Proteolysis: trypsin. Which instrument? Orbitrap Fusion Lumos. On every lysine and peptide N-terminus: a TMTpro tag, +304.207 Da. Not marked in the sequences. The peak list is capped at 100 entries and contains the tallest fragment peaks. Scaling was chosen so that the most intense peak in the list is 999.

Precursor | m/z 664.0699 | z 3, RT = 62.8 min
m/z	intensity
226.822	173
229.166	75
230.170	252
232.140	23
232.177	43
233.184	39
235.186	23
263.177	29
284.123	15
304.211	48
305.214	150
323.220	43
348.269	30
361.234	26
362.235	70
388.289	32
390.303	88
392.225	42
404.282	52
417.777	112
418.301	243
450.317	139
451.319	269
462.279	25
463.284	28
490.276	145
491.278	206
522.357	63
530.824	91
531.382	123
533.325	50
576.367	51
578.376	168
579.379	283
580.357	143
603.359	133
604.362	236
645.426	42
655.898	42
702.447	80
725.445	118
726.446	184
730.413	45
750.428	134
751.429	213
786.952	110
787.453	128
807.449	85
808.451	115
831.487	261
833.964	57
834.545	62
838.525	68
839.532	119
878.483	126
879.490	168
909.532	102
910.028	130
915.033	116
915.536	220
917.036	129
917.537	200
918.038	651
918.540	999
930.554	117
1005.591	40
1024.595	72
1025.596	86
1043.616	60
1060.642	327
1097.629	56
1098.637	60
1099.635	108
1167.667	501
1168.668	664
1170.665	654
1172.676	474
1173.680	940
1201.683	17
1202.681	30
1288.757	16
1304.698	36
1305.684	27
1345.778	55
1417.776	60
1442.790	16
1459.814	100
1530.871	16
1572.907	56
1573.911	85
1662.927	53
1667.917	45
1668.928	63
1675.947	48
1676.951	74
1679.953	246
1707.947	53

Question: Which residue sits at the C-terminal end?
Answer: Arginine [R].

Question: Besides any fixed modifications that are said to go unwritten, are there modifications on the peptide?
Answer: No, there is none to report.

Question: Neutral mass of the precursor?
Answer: 1989.188 Da, i.e. (m/z − 1.00728) × 3.

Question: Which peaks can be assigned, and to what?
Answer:
232.14  y_2
305.21  tag ion
390.30  a_1
417.78  y_5^2+
418.30  b_1
530.82  y_7^2+
531.38  b_2
580.36  y_8^2+
645.43  b_3
702.45  b_4
730.41  y_11^2+
786.95  y_12^2+
787.45  y_12^2+ isotope
831.49  b_5
834.55  y_5
930.55  b_6
1043.62  y_7-NH3
1060.64  y_7
1288.76  y_9
1345.78  y_10
1442.79  y_11-NH3
1459.81  y_11
1572.91  y_12
1573.91  y_12 isotope

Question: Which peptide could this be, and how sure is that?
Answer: IINGEVPEGLKGR 0.99

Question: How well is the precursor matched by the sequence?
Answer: m/z (calc) = 664.0695; error = +0.5 ppm.

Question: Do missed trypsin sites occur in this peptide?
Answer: The chain stayed uncut after K11, which makes 1.